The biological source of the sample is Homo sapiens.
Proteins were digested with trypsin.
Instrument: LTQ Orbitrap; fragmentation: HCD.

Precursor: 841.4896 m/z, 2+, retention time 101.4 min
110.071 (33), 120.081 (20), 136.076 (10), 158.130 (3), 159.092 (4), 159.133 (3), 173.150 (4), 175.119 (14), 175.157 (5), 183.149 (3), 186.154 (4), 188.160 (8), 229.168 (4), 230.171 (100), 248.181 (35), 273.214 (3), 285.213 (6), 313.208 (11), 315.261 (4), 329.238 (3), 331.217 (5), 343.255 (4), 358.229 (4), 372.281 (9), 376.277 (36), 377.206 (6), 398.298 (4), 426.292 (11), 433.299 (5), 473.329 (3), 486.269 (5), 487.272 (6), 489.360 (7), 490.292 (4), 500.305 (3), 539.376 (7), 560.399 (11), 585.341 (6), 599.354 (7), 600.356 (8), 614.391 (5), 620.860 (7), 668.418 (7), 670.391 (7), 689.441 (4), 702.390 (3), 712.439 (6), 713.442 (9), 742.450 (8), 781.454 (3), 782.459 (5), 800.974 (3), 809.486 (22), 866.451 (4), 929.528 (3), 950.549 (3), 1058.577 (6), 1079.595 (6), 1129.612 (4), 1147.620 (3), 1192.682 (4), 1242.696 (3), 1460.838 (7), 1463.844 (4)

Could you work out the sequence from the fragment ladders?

Since the precursor at m/z 841.4896 has charge 2+, its neutral mass is 1680.965 Da.

In the y series, reading runs from the C-terminus and begins at water plus a proton (19.018):
y1 376.277: +357.259 = K(+229.16)
y2 489.360: +113.083 = L/I
y3 560.399: +71.039 = A
y4 689.441: +129.042 = E
y6 950.549: +261.108 = a gap (could be F + N, in either order)
y7 1079.595: +129.046 = E
y8 1192.682: +113.087 = L/I
Interval from the last y ion to the full peptide (MH+): 489.29 = a gap (could be L/I + M(+15.99), or P + Y, after taking off the terminal +229.16, in either order)

Stepping through the b ions from the N-terminus, beginning from a proton (1.007):
b1 377.206: +376.199 = M(+15.99) with the terminal +229.16
b2 490.292: +113.086 = L/I

Partial sequence: [TMT6plex]-M[Oxidation]LLE<261.108>EALK[TMT6plex]. Mass does not tell L from I, so L stands for either.

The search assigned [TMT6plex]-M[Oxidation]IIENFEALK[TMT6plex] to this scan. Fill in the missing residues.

- NF: calculated 261.111, observed 261.108
The whole peptide comes to 1680.953 Da, against 1680.965 measured.

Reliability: very likely
Annotation: intact tag at 230.17, y1 at 376.28, precursor-CH4SO++ at 809.49, imm. F at 120.08, y3 at 560.40, b2-CH4SO at 426.29, y2 at 489.36, b4-CH4SO at 668.42, b3-CH4SO at 539.38, b7-CH4SO at 1058.58, y7 at 1079.60, b1 at 377.21, b5-CH4SO at 782.46, b2 at 490.29, b8-CH4SO at 1129.61, y8 at 1192.68, y4 at 689.44, y6 at 950.55, b9-CH4SO at 1242.70, b6-CH4SO at 929.53